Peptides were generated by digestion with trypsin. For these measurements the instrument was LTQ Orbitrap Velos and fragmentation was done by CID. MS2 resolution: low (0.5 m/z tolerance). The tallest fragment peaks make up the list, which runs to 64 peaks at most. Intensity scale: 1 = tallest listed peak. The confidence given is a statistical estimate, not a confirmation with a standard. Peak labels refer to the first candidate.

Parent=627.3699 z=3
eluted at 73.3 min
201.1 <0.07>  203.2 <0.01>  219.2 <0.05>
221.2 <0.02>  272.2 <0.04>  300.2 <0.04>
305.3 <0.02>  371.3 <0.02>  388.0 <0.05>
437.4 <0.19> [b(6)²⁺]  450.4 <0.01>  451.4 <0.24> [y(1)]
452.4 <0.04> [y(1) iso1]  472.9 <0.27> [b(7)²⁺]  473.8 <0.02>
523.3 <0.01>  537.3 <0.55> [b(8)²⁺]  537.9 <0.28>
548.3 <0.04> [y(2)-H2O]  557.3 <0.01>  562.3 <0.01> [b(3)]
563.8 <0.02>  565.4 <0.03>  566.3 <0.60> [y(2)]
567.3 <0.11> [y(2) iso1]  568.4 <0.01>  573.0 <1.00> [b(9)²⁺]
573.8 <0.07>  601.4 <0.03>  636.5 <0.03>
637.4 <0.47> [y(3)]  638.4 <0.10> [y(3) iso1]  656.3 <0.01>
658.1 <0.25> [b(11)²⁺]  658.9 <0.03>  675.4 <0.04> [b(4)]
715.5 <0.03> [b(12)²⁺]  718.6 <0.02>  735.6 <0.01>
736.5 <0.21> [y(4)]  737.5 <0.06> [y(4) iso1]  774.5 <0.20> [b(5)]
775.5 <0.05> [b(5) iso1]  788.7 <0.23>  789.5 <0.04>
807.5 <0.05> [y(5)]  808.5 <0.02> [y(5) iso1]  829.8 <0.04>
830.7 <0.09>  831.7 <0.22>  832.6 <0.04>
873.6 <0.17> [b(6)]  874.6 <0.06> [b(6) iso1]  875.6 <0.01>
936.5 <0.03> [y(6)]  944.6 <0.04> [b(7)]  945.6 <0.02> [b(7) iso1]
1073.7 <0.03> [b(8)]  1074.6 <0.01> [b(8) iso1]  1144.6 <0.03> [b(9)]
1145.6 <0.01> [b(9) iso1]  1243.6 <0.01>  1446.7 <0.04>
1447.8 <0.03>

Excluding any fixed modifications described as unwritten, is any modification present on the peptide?
Yes, as follows: an iTRAQ 8-plex tag on the N-terminus and an iTRAQ 8-plex tag on K13.

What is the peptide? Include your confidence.
[iTRAQ8plex]-DAALVVAEAVADK[iTRAQ8plex] (0.99)

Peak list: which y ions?
y1, y2, y3, y4, y5 and y6.